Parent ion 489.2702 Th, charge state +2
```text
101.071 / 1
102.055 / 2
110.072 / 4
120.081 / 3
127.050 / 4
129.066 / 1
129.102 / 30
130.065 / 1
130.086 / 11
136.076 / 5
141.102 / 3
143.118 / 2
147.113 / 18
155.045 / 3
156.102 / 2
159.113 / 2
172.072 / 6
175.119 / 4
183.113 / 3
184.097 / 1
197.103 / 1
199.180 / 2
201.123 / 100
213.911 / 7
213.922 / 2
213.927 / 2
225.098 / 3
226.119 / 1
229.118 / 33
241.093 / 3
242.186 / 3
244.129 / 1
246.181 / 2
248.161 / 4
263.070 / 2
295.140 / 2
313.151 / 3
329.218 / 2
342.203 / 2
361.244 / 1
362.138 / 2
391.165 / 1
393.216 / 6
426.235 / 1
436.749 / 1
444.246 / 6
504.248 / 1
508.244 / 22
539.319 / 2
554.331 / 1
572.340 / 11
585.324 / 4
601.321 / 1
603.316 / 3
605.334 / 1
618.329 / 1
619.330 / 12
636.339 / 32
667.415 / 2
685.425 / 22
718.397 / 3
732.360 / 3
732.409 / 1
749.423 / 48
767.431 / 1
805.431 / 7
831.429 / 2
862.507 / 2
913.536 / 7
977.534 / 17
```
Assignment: DILKDM[+15.9949]VK (very strong, 99%)
Elemental formula: C42H76N10O14S
Explained intensity: 76%
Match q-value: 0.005
Precursor neutral mass: 976.526 Da
Ions assigned: y_1-H2O = 129.102 | y_1-NH3 = 130.086 | y_1 = 147.113 | a_2 = 201.123 | b_2 = 229.118 | int(LK) = 242.186 | int(KD) = 244.129 | y_2 = 246.181 | int(DM[+15.9949]) = 263.070 | y_3-CH4SO = 329.218 | b_3 = 342.203 | int(DM[+15.9949]V) = 362.138 | int(KDM[+15.9949]) = 391.165 | y_3 = 393.216 | y_4-CH4SO = 444.246 | int(LKDM[+15.9949]) = 504.248 | y_4 = 508.244 | y_5-CH4SO = 572.340 | b_5 = 585.324 | y_5-H2O = 618.329 | y_5 = 636.339 | y_6-CH4SO = 685.425 | b_6 = 732.360 | y_6 = 749.423 | b_7-CH4SO = 767.431 | b_7 = 831.429 | y_7 = 862.507 | precursor = 977.534

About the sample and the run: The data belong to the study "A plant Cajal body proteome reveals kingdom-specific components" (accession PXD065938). The sample analysed here came from Nicotiana benthamiana. Peptides were produced with trypsin as the protease. Charge deconvolution was applied to those fragments whose charge was readable.